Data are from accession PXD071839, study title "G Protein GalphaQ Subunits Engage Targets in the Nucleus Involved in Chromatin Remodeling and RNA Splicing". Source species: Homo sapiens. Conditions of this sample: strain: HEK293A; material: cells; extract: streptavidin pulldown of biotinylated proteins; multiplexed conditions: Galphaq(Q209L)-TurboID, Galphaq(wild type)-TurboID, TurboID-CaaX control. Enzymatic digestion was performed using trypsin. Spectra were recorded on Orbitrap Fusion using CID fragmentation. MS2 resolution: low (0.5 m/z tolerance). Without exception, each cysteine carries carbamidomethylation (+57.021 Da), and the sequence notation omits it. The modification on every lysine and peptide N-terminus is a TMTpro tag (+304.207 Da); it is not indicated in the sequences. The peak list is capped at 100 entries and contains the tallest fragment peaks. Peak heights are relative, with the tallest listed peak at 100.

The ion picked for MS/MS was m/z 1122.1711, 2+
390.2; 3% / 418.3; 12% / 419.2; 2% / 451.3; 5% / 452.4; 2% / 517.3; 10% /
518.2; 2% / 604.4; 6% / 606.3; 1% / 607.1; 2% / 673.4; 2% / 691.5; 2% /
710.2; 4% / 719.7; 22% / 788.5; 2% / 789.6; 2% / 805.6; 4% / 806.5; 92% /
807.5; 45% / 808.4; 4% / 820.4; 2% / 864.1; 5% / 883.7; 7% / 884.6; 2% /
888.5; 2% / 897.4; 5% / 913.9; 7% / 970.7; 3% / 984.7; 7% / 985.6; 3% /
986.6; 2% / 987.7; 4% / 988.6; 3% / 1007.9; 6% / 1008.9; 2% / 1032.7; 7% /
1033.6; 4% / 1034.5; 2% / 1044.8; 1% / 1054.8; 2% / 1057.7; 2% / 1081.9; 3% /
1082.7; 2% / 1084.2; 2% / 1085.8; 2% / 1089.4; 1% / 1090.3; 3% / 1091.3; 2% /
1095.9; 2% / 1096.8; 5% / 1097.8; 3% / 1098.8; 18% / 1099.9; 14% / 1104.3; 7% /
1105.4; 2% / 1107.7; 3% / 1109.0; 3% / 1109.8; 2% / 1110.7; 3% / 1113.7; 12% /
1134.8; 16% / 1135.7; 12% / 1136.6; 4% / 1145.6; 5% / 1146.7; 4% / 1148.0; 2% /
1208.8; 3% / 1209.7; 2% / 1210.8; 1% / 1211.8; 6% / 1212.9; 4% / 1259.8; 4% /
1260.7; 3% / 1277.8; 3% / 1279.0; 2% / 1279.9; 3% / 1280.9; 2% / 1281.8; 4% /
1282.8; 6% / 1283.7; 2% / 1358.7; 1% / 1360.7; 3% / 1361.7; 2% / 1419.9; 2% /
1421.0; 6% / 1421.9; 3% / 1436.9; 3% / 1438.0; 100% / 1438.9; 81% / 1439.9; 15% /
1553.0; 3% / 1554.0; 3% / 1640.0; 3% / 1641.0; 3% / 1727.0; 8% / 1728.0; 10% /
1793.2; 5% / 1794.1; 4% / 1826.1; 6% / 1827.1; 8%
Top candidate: LVSSDPEINTKK, 99%
Modified residues: only the fixed ones
Calculated mass: 2242.3354 Da
Precursor mass error: -3.5 ppm
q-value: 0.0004
Protein: Nuclear migration protein nudC (NUDC, Q9Y266)
Protein positions: 257-268
Species: Homo sapiens
Labelled peaks: y7 1438.0, b5 806.5, y7 13C 1438.9, b5 13C 807.5, y7²⁺ 719.7, y4 1098.8, y4 13C 1099.9, b1 418.3, b2 517.3, y10 13C 1728.0, y10 1727.0, b7 1032.7, y2 883.7, y3 984.7, y5 1211.8, b3 604.4, y7-NH3 1421.0, y11 1826.1, b8 1145.6, y10²⁺ 864.1, b11 1793.2, y1 451.3, b11 13C 1794.1, b9 1259.8, y5 13C 1212.9, b7 13C 1033.6, b8 13C 1146.7, y7-NH3 13C 1421.9, y3 13C 985.6, b9 13C 1260.7, y8 13C 1554.0, y9 1640.0, y9 13C 1641.0, b10 1360.7, y8 1553.0, b2 13C 518.2, b5-H2O 788.5, y7-H2O 1419.9, b10 13C 1361.7, b4 691.5, b1 13C 419.2, y2 13C 884.6, y1 13C 452.4